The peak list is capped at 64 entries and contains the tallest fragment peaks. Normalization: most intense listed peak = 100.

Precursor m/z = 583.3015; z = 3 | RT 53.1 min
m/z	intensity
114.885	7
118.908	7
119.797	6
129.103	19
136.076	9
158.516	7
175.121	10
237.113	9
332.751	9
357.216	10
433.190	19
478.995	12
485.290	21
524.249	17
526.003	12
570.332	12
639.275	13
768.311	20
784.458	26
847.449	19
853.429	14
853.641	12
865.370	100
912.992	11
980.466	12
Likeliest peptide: TLKEIQAVPEDEGYR
How sure: 0.99
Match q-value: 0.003
Observed mass: 1746.883 Da
Residues the ladder does not order: T1-Q6, E12-Y14
Peak assignments: 865.370 = y7, 784.458 = b7, 768.311 = y6, 433.190 = y7 2+, 524.249 = y4, 639.275 = y5, 357.216 = b6 2+, 175.121 = y1, 136.076 = immonium Y

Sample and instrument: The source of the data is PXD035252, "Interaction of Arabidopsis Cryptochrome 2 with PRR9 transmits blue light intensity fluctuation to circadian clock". The sample was prepared from Arabidopsis thaliana. Two-week-old PRR9:PRR9-GFP seedlings, 5 h blue light; GFP-Trap immunoprecipitation, on-bead trypsin digestion; 20 cm EASY-Spray C18 nanoLC, 75 min gradient; Orbitrap Fusion Lumos DDA with HCD; Proteome Discoverer 2.4 with phosphorylation as variable modification. The protease used was trypsin. Recorded with HCD fragmentation (instrument: Orbitrap Fusion Lumos).